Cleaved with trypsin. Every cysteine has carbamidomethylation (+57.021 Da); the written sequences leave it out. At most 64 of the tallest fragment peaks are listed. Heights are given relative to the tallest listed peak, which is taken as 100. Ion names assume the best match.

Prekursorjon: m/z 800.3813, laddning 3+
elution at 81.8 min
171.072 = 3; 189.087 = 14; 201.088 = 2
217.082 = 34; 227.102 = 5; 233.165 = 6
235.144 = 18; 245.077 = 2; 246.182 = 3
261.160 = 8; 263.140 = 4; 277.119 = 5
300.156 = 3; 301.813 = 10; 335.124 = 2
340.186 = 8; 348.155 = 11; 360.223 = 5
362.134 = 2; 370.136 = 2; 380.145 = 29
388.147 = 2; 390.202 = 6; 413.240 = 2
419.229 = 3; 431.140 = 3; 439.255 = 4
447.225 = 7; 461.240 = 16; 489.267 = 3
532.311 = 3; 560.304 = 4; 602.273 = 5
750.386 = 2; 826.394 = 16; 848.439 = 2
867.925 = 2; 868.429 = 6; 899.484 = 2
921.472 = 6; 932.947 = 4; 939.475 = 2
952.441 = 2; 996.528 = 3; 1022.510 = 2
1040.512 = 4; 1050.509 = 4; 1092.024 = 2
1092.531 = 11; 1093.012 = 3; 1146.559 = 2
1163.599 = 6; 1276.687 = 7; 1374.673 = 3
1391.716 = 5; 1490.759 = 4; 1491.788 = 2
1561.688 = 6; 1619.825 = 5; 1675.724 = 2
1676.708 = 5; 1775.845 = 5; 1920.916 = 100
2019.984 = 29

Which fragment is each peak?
{"1920.916": "y16", "217.082": "b2", "2019.984": "y17", "380.145": "b3", "235.144": "int YV-CO", "461.240": "y7²⁺", "189.087": "a2", "1276.687": "y10", "921.472": "y7", "1163.599": "y9", "277.119": "int EF", "360.223": "y3", "1619.825": "y13", "1391.716": "y11", "1050.509": "y8", "263.140": "int YV", "246.182": "y2", "489.267": "y4", "431.140": "int GEDE", "1374.673": "y11-NH3", "1092.024": "y18²⁺", "245.077": "int ED", "952.441": "y16-NH3²⁺", "867.925": "y14²⁺", "362.134": "b3-H2O"}

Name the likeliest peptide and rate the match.
SEYVGEDEVDLIEREFENVK
Est. probability: 99%
Runners-up: nothing close

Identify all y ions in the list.
y2, y3, y4, y7, y8, y9, y10, y11, y13, y14, y16, y17 and y18.